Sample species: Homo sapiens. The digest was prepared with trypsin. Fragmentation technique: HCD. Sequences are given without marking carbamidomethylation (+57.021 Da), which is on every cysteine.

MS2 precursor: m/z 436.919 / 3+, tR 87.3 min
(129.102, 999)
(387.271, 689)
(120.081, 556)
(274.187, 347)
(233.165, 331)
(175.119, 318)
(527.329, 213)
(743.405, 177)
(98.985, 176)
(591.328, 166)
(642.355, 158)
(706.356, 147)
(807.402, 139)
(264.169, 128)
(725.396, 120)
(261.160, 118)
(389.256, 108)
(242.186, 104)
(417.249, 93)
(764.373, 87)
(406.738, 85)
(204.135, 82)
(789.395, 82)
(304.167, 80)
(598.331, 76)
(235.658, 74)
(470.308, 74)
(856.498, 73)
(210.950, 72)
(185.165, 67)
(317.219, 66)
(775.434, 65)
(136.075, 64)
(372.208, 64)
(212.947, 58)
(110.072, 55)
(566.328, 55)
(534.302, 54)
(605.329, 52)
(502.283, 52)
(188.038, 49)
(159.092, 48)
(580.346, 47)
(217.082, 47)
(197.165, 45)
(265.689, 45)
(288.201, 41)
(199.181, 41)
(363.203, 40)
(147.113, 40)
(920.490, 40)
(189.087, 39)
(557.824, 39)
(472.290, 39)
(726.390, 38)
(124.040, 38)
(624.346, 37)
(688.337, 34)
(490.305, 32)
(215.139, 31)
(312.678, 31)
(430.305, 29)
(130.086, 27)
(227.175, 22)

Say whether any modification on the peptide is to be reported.
Yes: oxidation on M8.

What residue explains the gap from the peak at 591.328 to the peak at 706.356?
The gap amounts to 115.028; the matching residue is aspartate (D) at residue mass 115.027.

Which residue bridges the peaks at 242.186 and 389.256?
The distance between the peaks is 147.070, which fits the residue mass of phenylalanine (F), 147.068.

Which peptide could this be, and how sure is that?
IKFLTDGM[+15.9949]LVR
Conf.: almost certain
Next best: none close

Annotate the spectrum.
120.081 immonium F, 175.119 y1, 242.186 b2, 274.187 y2, 387.271 y3, 389.256 b3, 470.308 y4-64, 490.305 internal KFLT, 527.329 y5-64, 534.302 y4, 566.328 y10-64(2+), 591.328 y5, 598.331 y10(2+), 642.355 y6-64, 706.356 y6, 743.405 y7-64, 775.434 b7, 789.395 y7-18, 807.402 y7, 920.490 y8

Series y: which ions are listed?
y1, y2, y3, y4, y5, y6, y7, y8 and y10.

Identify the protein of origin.
Probable ATP-dependent RNA helicase DHX35 (DHX35, Q9H5Z1), residues 149 to 159.

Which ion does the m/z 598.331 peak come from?
The peak at m/z 598.331 comes from y10(2+), that is, the last 10 residues (KFLTDGMLVR), charge 2+.